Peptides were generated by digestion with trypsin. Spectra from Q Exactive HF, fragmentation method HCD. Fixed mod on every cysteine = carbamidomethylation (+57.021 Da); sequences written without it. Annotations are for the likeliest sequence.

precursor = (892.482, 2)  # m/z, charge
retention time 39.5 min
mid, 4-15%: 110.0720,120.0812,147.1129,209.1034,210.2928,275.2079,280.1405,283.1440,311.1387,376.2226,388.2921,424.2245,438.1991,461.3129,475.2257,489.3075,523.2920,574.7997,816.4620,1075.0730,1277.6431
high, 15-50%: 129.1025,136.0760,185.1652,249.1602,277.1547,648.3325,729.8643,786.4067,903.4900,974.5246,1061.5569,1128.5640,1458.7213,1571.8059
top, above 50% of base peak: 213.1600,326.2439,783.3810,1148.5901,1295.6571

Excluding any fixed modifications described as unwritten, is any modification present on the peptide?
No, there is none to report.

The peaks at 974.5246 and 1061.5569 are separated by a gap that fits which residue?
The gap comes to 87.0323. The residue that fits is serine (S), residue mass 87.0320.

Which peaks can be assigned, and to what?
[(120.0812, "immonium F"), (129.1025, "y1-H2O"), (136.0760, "immonium Y"), (147.1129, "y1"), (185.1652, "a2"), (213.1600, "b2"), (249.1602, "int(LY-CO)"), (275.2079, "y2"), (277.1547, "int(LY)"), (283.1440, "int(YF-CO)"), (311.1387, "int(YF)"), (326.2439, "b3"), (376.2226, "int(VLY)"), (388.2921, "y3"), (424.2245, "int(LYF)"), (461.3129, "a4"), (489.3075, "b4"), (523.2920, "int(VLYF)"), (574.7997, "y11++"), (648.3325, "y12++"), (729.8643, "y13++"), (786.4067, "y14++"), (816.4620, "y7"), (903.4900, "y8"), (974.5246, "y9"), (1061.5569, "y10"), (1148.5901, "y11"), (1277.6431, "y12-H2O"), (1295.6571, "y12"), (1458.7213, "y13"), (1571.8059, "y14")]

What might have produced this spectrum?
1. IVLYFSSASGNQEIKK, 0.99

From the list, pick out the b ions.
b2, b3 and b4.

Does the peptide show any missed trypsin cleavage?
Cleavage was missed after K15, for a total of 1.

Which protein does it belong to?
SH3 domain-binding glutamic acid-rich-like protein (LOC116303176, A0A6P8INB4, Actinia tenebrosa), residues 5 to 20.

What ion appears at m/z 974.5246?
Identity of m/z 974.5246: y9 - the last 9 residues (ASGNQEIKK), charge 1+.